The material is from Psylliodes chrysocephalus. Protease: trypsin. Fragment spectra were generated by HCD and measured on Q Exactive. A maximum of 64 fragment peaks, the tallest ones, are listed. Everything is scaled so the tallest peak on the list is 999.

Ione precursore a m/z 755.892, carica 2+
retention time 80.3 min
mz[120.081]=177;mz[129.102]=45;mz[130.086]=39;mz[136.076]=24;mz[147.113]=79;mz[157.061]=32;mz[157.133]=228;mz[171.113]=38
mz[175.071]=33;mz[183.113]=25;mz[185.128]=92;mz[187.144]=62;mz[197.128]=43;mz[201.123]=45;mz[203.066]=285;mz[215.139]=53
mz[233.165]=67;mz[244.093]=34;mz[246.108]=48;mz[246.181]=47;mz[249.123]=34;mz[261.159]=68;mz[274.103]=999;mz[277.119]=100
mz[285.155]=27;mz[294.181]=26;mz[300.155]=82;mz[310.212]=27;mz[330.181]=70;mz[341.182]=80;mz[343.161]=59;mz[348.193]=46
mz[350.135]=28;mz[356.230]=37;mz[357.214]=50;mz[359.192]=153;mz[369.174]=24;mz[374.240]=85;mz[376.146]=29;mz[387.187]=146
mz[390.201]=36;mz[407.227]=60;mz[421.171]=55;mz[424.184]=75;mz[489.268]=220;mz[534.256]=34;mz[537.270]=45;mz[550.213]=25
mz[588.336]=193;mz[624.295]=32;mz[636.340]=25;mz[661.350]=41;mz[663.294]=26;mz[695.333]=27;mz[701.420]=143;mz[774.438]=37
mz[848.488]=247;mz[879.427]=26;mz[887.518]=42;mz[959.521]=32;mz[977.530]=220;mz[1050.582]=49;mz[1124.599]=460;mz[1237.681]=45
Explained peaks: 147.113 [y1 +K] | 246.181 [y2 +V] | 374.240 [y3 +Q] | 489.268 [y4 +D] | 588.336 [y5 +V] | 701.420 [y6 +I] | 848.488 [y7 +F] | 977.530 [y8 +E] | 1124.599 [y9 +F] | 1237.681 [y10 +I] | 203.066 [b2 +SD] | 274.103 [b3 +A] | 387.187 [b4 +I] | 534.256 [b5 +F] | 663.294 [b6 +E] | 129.102 [y1-H2O] | 130.086 [y1-NH3] | 356.230 [y3-H2O] | 357.214 [y3-NH3] | 959.521 [y8-H2O] | 369.174 [b4-H2O] | 175.071 [a2] | 246.108 [a3] | 359.192 [a4] | 157.133 [int(AI-CO)] | 185.128 [int(AI)] | 233.165 [int(IF-CO)] | 244.093 [int(DQ)] | 249.123 [int(FE-CO)] | 261.159 [int(IF)] | 277.119 [int(FE)] | 300.155 [int(DAI)] | 343.161 [int(VDQ)] | 390.201 [int(IFE)] | 424.184 [int(FEF)] | 537.270 [int(IFEF)] | 120.081 [F immonium]
Best candidate: SDAIFEFIVDQVK 99%
Modifications: none
Molecular formula: C70H107N15O22
Share of listed intensity explained: 82%
Cleavages seen: 11 of 12
From protein: Peroxisomal multifunctional enzyme type 2 (PSYICH_LOCUS8535, A0A9P0GF57)
Residues: 609-621
Species: Psylliodes chrysocephalus
Neutral mass: 1509.769 Da
Order taken from the database: S1-D2